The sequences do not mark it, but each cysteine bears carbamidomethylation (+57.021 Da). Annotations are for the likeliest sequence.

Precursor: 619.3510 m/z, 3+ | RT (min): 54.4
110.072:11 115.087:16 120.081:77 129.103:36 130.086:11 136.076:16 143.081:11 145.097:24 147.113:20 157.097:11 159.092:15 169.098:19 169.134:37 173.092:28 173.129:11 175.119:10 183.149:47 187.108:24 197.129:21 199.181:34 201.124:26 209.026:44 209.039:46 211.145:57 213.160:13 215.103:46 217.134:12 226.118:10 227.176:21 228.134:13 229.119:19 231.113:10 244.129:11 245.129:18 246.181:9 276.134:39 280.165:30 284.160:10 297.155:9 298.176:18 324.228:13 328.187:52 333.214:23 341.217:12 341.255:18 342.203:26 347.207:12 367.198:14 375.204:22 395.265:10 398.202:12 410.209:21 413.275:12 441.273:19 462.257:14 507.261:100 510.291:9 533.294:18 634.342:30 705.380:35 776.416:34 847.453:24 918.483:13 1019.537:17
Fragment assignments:
m/z 147.113: y1
m/z 246.181: y2
m/z 333.214: y3
m/z 462.257: y4
m/z 533.294: y5
m/z 634.342: y6
m/z 705.380: y7
m/z 776.416: y8
m/z 847.453: y9
m/z 918.483: y10
m/z 1019.537: y11
m/z 510.291: y16(3+)
m/z 215.103: b2
m/z 328.187: b3
m/z 441.273: b4
m/z 129.103: y1-H2O
m/z 130.086: y1-NH3
m/z 187.108: a2
m/z 413.275: a4
m/z 226.118: int TAA-H2O
m/z 244.129: int TAA
m/z 280.165: int LSP-H2O
m/z 284.160: int SPV
m/z 298.176: int LSP
m/z 342.203: int DLL
Rank 1: VDLLLSPVTAAAATAESVK
Estimated confidence: near certain
Competing matches: nothing close
PTMs: none; Theoretical neutral mass: 1855.0302 Da; Error: +0.5 ppm; Explained intensity: 37%; Bonds covered: 14 of 18; Observed mass: 1855.031 Da; Order not shown by the fragments: V1-D2, L5-V8

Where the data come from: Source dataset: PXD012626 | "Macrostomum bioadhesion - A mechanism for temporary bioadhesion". This one is from Macrostomum lignano. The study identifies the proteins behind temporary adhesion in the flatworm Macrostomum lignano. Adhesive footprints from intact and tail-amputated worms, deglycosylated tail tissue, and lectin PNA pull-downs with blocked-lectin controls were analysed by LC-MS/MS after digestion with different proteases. Sample details: strain: DV1. For digestion, trypsin was used. The spectra come from Q Exactive, and fragmentation was by HCD.